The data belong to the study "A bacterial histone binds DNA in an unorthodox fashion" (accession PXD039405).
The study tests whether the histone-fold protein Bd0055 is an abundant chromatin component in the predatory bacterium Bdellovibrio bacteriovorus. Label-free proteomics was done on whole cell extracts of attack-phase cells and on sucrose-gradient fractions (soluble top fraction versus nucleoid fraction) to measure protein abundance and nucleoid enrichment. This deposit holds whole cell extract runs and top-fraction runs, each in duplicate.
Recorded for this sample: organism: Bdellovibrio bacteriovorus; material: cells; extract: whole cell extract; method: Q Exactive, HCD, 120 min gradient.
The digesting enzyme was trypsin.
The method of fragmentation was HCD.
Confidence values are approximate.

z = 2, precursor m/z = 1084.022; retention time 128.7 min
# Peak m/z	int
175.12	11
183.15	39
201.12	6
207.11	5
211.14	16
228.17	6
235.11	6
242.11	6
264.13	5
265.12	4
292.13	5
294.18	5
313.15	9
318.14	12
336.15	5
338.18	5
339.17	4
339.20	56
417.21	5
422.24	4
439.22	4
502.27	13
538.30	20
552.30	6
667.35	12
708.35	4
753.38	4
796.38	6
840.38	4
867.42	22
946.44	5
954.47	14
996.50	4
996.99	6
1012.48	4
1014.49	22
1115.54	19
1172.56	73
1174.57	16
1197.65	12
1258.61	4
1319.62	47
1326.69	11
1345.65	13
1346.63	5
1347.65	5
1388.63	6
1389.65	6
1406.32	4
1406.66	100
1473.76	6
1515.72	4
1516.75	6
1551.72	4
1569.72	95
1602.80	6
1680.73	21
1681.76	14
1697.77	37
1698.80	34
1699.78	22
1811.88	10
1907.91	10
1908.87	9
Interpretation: GTTPIQYSFGTFAEESLYR (prob. 0.99)
Modifications: none; Chemical formula: C99H143N23O32; Calculated mass: 2166.0269 Da; Explained intensity: 69%; Backbone bonds with an ion: 14 of 18; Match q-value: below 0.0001; Species: Bdellovibrio bacteriovorus; Measured neutral mass: 2166.029 Da
Ion assignments:
175.12 → y1+ +R
338.18 → y2+ +Y
538.30 → y4+ +SL
667.35 → y5+ +E
796.38 → y6+ +E
867.42 → y7+ +A
1014.49 → y8+ +F
1115.54 → y9+ +T
1172.56 → y10+ +G
1319.62 → y11+ +F
1406.66 → y12+ +S
1569.72 → y13+ +Y
1697.77 → y14+ +Q
1907.91 → y16+ +PI
954.47 → y16++
1551.72 → y13-H2O+
840.38 → y14-H2O++
242.11 → b3-H2O+
339.17 → b4-H2O+
183.15 → internal-PI-CO
201.12 → internal-SL
207.11 → internal-SF-CO
211.14 → internal-PI
235.11 → internal-SF
264.13 → internal-QY-CO
292.13 → internal-QY
339.20 → internal-PIQ
502.27 → internal-PIQY